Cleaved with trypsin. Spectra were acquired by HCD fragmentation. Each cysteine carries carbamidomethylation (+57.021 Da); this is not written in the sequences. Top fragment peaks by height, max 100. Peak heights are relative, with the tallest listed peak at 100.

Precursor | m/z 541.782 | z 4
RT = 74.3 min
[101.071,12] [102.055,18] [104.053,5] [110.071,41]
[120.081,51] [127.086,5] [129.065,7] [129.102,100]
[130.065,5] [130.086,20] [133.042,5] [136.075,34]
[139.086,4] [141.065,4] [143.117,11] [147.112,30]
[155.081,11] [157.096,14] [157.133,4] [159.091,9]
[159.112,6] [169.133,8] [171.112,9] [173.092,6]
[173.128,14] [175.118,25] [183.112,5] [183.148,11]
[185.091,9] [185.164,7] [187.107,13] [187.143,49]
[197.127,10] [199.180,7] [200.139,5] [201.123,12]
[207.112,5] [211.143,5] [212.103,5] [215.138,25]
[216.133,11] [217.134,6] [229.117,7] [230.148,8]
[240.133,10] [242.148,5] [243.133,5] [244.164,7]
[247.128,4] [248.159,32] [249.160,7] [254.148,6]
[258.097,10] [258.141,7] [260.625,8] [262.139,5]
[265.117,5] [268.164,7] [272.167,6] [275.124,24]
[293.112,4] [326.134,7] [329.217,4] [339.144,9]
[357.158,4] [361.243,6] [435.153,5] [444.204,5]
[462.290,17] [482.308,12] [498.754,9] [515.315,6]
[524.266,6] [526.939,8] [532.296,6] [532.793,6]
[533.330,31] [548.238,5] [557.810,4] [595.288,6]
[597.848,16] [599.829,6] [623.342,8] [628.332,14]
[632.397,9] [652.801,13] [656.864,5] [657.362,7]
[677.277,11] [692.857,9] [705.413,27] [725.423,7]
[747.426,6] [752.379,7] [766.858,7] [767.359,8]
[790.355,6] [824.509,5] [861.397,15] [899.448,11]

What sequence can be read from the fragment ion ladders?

Precursor: m/z 541.782; charge: 4+; neutral mass: 2163.099 Da.

Here is the y series, read from the C-terminus and starting from water plus a proton (19.018):
y1 147.112: +128.094 = K
y2 248.159: +101.047 = T
y3 361.243: +113.084 = L/I
y4 462.290: +101.047 = T
y5 533.330: +71.040 = A
y6 632.397: +99.067 = V
y7 747.426: +115.029 = D
MH+ minus the last y ion: 1416.68 = a stretch of undetermined residues

From the N-terminus, the b series, with one proton (1.007) as its origin:
b2 275.124: +274.117 = tentatively H + H
b3 435.153: +160.029 = C(+57.02)
b4 548.238: +113.085 = L/I
b5 677.277: +129.039 = E
b6 790.355: +113.078 = L/I
b7 861.397: +71.042 = A

Joining the ladders at b 861.397 and y 747.426: 556.29 = a stretch of undetermined residues

Reading, N- to C-terminus: (274.117 Da)CLELA(556.29 Da)DVATLTK (unresolved stretches are given as masses). Read L as L or I.

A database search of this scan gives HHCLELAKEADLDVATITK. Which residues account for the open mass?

HH weighs 274.118, for the gap of 274.117.
KEADL weighs 556.286, for the gap of 556.29.
Its calculated mass is 2163.099 Da, and the precursor gives 2163.099.

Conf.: 99%
Assigned peaks: imm E 102.06, imm H 110.07, y1-H2O 129.10, y1-NH3 130.09, imm C(cam) 133.04, y1 147.11, y2-H2O 230.15, a2 247.13, y2 248.16, b2 275.12, b5 2+ 339.14, y3 361.24, b3 435.15, int(KEAD) 444.20, y4 462.29, y5-H2O 515.32, y5 533.33, b4 548.24, b10 2+ 595.29, y6 632.40, b11 2+ 652.80, b5 677.28, y7 747.43, b13 2+ 766.86, b13 2+ M+1 767.36, b6 790.36, b7 861.40